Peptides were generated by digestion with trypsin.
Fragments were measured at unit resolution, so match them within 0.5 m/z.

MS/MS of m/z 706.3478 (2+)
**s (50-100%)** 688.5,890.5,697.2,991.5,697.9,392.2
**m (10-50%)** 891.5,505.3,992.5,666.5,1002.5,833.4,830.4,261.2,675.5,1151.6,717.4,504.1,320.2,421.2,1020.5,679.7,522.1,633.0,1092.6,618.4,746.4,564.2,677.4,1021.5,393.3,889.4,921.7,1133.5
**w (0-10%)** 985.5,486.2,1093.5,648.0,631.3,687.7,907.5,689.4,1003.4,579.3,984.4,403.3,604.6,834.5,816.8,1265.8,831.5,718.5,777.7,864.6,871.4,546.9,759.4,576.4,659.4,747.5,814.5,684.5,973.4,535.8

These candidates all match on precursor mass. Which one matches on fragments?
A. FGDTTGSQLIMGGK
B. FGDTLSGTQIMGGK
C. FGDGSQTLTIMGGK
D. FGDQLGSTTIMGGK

Candidate A: FGDTTGSQLIMGGK. b and y ions that find a matching peak: 21 for A, 14 for B, 12 for C and 13 for D.

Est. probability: 99%
Fragment matches:
261.2,y3
320.2,b3
392.2,y4
393.3,y4 iso1
403.3,b4-18
421.2,b4
504.1,b5-18
505.3,y5
522.1,b5
546.9,y11^2
579.3,b6
604.6,y12^2
618.4,y6
633.0,y13^2
697.2,p-18^2
746.4,y7
747.5,y7 iso1
833.4,y8
834.5,y8 iso1
889.4,b9-18
890.5,y9
891.5,y9 iso1
907.5,b9
973.4,y10-18
991.5,y10
992.5,y10 iso1
1002.5,b10-18
1020.5,b10
1021.5,b10 iso1
1092.6,y11
1093.5,y11 iso1
1133.5,b11-18
1151.6,b11
1265.8,b13